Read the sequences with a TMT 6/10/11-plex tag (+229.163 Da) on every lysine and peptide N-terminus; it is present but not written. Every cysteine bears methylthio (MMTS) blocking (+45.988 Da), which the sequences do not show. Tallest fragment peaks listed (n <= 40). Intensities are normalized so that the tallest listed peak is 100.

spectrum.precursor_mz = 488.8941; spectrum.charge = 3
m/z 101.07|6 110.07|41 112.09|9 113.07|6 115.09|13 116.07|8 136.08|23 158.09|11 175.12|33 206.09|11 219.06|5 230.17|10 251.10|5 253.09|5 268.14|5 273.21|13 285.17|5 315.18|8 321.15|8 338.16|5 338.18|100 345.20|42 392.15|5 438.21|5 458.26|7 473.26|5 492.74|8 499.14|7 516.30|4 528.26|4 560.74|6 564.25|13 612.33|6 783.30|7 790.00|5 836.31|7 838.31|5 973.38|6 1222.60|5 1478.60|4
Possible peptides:
#1 DQRPCHDYR: 99%
Modifications: only the fixed ones | Formula: C57[13C]4H94N19[15N]O18S2 | Precursor error: +0.3 ppm | Explained intensity: 73% | Backbone bonds with an ion: 6 of 8 | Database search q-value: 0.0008 | Precursor neutral mass: 1463.660 Da | Order not shown by the fragments: P4-C5, H6-D7
Ion assignments: y2 (338.18) | b1 (345.20) | imm. H (110.07) | y1 (175.12) | imm. Y (136.08) | b7^2 (564.25) | y1-17 (158.09) | tag ion (230.17) | imm. R-17 (112.09) | b3^2 (315.18) | y2-17 (321.15) | y6 (836.31) | PCHD internal (499.14) | y8^2 (560.74) | b3-17 (612.33) | imm. Q (101.07) | b5^2 (438.21) | QR internal (285.17) | b2 (473.26) | HD internal (253.09)

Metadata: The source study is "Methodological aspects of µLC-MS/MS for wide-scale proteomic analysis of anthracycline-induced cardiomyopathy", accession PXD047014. Species: Oryctolagus cuniculus. LV myocardium lysed in SDC/urea, TCEP/MMTS, acetone precipitation, Lys-C/trypsin digestion, TMT 10-plex labelling and pooling, high-pH reversed-phase fractionation, microflow (HALO C18, 1 mm) or nanoflow LC on Q Exactive Plus, positive mode MS2. The digest was prepared with trypsin. Precursors were fragmented using HCD.